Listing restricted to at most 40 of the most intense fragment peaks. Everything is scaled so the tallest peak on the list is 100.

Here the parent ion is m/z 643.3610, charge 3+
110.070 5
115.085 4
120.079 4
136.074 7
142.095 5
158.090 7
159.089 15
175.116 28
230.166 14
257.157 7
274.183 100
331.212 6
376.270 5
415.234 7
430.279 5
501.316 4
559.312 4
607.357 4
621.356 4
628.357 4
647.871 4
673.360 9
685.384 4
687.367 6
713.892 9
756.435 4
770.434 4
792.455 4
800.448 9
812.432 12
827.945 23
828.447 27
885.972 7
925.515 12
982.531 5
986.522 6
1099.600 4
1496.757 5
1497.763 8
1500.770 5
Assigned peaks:
175.116: y1
274.183: y2
559.312: y5
687.367: y6
800.448: y7
986.522: y8
1099.600: y9
628.357: y10++
331.212: b1
430.279: b2
501.316: b3
673.360: b5
415.234: b6++
621.356: b9++
685.384: b10++
713.892: b11++
770.434: b12++
827.945: b13++
158.090: y1-NH3
257.157: y2-NH3
812.432: b6-NH3
925.515: b7-NH3
159.089: W immonium
230.166: tag ion
828.447: b13++ isotope
Peptide candidates:
#1 [TMT6plex]-TVAGDRLWLQGIDVR [99%]
Formula: C83[13C]4H143N24[15N]O24; Monoisotopic mass: 1927.0842 Da; Precursor error: -11.9 ppm; Backbone bonds with an ion: 13 of 14; Organism: Mus musculus; Observed mass: 1927.061 Da

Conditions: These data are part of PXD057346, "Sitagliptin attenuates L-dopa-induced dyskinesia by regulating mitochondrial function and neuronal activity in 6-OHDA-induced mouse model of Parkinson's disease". The sample derives from Mus musculus. Recorded for this sample: run type: fraction series; material: striatum; mixed conditions: vehicle + L-dopa and sitagliptin + L-dopa; fraction: fraction 09. Proteins were cut into peptides with trypsin. Instrument: Orbitrap Exploris 240; fragmentation: HCD.